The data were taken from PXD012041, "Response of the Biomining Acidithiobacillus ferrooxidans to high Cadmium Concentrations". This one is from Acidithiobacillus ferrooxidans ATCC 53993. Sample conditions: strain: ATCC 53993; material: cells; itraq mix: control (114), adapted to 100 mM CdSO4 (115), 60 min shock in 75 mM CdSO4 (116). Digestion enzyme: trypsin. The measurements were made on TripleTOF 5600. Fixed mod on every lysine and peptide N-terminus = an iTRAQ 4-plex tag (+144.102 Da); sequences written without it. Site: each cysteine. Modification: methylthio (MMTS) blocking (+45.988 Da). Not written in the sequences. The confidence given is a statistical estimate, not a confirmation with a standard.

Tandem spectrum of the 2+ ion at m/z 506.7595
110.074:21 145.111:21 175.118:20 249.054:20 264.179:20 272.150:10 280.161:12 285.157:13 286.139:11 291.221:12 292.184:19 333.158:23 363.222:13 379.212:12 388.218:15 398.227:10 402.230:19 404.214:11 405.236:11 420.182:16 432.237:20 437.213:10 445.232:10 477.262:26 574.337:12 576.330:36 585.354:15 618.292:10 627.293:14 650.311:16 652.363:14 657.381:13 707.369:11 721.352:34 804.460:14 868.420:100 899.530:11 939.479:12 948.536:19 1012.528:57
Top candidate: FANVMMR
Estimated probability: 99%
PTMs: only the fixed ones | Elemental formula: C41[13C]3H73N12[15N]O10S2 | Theoretical neutral mass: 1011.5116 Da | From protein: Small ribosomal subunit protein uS7 (rpsG, B5ELX5) | Protein positions: 26-32 | Species: Acidithiobacillus ferrooxidans | Residues whose order the peaks leave open: none
Peaks accounted for: whole tag (145.111), y1 (175.118), a1 (264.179), internal ANV (285.157), b1 (292.184), b2 (363.222), y3-NH3 (420.182), b3 (477.262), b4 (576.330), y5 (650.311), b5 (707.369), y6 (721.352), parent (1012.528)